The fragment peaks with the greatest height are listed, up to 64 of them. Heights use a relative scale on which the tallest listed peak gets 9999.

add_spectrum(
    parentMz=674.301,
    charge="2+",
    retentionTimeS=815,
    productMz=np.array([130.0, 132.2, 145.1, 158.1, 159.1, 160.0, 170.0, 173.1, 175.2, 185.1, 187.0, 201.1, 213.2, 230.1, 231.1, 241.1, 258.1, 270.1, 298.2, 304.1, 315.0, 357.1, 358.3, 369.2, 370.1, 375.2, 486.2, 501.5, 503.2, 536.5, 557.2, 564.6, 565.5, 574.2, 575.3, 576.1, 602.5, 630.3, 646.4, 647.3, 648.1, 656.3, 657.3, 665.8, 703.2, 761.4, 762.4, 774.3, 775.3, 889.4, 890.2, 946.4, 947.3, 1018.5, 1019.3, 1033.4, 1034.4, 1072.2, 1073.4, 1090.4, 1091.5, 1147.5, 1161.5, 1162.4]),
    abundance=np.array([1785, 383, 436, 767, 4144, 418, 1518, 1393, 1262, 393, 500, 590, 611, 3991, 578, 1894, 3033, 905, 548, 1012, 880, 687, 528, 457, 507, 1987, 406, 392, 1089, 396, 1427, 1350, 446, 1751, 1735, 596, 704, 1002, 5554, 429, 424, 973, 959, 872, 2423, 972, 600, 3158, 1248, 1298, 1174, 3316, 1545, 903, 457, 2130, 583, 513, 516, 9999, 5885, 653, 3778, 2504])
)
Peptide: WAGSGDAEAQAER - 0.99
Modifications: none
Backbone bonds with an ion: 11 of 12
Measured neutral mass: 1346.587 Da
Residues whose order the peaks leave open: E8-A9
Interpreted peaks: {"y1-NH3+": 158.1, "y1+": 175.2, "a2+": 230.1, "b2-NH3+": 241.1, "b2+": 258.1, "y2+": 304.1, "b3+": 315.0, "y3-H2O+": 357.1, "y3+": 375.2, "y4-NH3+": 486.2, "y4+": 503.2, "y5-NH3+": 557.2, "y5+ or b6+": 574.2, "y6+": 703.2, "y7+": 774.3, "y7+ 13C": 775.3, "y8+": 889.4, "y9+": 946.4, "y9+ 13C": 947.3, "y10+": 1033.4, "y10+ 13C": 1034.4, "y11-NH3+": 1073.4, "y11+": 1090.4, "y11+ 13C": 1091.5, "y12+": 1161.5, "y12+ 13C": 1162.4}

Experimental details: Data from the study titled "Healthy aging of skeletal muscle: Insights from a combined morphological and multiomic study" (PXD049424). Biological source: Homo sapiens. Sample conditions: material: skeletal muscle biopsy; clinical group: healthy (no neuromuscular disorder); extract: whole tissue protein lysate, tryptic digest. Digestion enzyme: trypsin. Measured on Orbitrap Fusion Lumos (HCD). Fragment masses are of low resolution, good to about 0.5 m/z.